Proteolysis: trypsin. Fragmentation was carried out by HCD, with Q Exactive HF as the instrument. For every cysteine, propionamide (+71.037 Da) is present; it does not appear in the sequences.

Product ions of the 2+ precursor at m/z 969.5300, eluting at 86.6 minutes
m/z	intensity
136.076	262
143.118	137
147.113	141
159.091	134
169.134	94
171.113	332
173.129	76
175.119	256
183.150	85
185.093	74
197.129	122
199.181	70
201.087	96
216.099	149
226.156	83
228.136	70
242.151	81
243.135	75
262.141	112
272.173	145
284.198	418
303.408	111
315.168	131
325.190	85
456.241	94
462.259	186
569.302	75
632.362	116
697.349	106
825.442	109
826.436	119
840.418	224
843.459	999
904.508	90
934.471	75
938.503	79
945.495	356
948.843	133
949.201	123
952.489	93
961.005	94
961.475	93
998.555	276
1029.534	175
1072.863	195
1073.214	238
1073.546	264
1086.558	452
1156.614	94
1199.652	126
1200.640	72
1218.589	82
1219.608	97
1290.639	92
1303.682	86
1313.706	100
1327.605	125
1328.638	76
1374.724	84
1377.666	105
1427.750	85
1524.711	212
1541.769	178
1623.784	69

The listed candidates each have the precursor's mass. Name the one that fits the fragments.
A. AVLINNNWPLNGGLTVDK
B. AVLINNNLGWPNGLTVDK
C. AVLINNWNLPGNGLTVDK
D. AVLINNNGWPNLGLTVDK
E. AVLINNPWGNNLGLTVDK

B, sequence AVLINNNLGWPNGLTVDK. Count the b and y ions that match: 10 for A, 13 for B, 9 for C, 10 for D and 9 for E.

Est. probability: 99%
Annotated peaks: 143.118 a2, 147.113 y1, 159.091 immonium W, 171.113 b2, 228.136 int IN, 262.141 y2, 284.198 b3, 462.259 y4, 632.362 y6, 825.442 y8-18, 826.436 y8-17, 843.459 y8, 961.005 precursor-17^2, 1029.534 y9, 1086.558 y10, 1199.652 y11, 1313.706 y12, 1427.750 y13, 1541.769 y14